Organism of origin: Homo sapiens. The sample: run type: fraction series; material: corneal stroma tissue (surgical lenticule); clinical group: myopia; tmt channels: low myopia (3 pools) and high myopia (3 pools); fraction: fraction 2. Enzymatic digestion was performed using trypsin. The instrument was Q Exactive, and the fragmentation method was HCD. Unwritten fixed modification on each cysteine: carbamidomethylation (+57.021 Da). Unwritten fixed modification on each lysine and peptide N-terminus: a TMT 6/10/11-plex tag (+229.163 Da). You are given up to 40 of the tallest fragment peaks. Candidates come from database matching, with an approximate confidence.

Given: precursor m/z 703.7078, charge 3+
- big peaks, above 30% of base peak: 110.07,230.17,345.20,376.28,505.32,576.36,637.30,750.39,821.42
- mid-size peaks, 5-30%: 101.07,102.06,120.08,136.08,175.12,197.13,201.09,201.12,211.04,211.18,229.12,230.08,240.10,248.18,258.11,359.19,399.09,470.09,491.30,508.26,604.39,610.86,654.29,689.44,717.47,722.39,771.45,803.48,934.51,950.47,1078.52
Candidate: DYELAEQLDNIAEK
Match probability: 99%
Other candidates: none
PTMs: only the fixed ones | Error: -1.3 ppm | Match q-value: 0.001 | Measured neutral mass: 2108.102 Da
Interpreted peaks:
* 376.28 = y(1)
* 505.32 = y(2)
* 576.36 = y(3)
* 689.44 = y(4)
* 803.48 = y(5)
* 345.20 = b(1)
* 508.26 = b(2)
* 637.30 = b(3)
* 750.39 = b(4)
* 821.42 = b(5)
* 950.47 = b(6)
* 1078.52 = b(7)
* 722.39 = a(4)
* 201.09 = internal AE
* 201.12 = internal LD-CO
* 229.12 = internal LD
* 230.08 = internal DN
* 240.10 = internal EQ-H2O
* 258.11 = internal EQ
* 101.07 = immonium Q
* 102.06 = immonium E
* 136.08 = immonium Y
* 230.17 = intact tag